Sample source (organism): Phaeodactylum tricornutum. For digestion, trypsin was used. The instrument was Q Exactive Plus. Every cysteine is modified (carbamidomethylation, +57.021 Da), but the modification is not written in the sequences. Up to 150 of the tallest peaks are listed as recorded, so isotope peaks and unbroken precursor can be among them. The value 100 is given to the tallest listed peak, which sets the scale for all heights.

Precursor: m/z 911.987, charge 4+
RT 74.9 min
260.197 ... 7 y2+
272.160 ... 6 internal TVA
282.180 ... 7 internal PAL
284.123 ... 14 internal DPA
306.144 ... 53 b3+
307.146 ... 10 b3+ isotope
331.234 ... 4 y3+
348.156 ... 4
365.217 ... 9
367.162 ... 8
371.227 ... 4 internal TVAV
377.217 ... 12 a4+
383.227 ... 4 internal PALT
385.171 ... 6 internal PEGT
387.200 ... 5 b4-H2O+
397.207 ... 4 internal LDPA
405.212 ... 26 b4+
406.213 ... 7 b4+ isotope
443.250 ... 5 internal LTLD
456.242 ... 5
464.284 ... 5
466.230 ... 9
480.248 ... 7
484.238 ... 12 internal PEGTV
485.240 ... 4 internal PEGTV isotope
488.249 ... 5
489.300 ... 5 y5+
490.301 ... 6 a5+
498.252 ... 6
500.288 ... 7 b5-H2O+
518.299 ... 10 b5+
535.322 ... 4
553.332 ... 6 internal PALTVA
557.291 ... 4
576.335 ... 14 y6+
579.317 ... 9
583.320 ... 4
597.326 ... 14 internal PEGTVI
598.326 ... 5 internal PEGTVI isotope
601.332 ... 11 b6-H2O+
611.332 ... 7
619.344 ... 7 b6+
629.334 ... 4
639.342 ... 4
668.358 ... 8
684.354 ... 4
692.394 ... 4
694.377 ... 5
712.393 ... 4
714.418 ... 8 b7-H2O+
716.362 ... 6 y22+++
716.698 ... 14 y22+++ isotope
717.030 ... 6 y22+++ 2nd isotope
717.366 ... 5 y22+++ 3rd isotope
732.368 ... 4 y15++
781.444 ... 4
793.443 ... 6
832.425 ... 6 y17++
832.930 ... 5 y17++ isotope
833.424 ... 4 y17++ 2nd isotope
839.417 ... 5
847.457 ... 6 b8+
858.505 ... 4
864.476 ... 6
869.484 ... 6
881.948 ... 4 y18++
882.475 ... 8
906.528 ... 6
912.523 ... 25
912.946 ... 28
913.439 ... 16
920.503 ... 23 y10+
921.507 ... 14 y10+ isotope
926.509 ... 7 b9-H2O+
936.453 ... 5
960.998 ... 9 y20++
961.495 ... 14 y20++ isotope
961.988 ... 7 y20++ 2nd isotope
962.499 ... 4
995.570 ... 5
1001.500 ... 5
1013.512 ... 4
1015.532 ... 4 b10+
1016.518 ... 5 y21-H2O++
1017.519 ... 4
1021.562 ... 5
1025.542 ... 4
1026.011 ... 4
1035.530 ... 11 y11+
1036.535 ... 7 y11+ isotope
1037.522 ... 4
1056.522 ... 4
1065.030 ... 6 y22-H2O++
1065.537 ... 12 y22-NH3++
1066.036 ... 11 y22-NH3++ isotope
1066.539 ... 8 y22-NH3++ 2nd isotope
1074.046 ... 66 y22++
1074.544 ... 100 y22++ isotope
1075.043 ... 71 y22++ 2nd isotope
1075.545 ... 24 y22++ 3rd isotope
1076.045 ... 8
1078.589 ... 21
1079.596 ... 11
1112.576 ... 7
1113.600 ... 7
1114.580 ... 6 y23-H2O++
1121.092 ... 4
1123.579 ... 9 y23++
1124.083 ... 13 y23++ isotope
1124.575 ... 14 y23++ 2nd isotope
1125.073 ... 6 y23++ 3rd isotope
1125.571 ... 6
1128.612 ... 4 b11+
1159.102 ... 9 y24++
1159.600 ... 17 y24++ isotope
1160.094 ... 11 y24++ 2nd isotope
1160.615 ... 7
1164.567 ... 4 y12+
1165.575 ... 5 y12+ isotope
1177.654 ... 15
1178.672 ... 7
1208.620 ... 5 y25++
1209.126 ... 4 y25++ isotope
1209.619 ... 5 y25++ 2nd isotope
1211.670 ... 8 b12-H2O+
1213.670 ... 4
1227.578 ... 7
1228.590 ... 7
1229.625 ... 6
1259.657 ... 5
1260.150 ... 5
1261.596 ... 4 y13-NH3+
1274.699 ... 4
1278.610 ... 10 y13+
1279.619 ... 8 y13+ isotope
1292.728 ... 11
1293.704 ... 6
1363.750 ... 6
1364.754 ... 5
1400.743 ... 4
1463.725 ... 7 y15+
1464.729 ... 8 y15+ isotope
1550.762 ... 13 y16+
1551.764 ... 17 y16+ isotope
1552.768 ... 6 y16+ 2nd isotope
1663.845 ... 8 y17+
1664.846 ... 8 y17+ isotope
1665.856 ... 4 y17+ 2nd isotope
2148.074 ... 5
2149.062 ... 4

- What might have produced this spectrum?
  SFAVLTLDPALTVAVPEGTVISGKNEDGSTVSGTALK
Chance of being right: 99%
Also possible: none found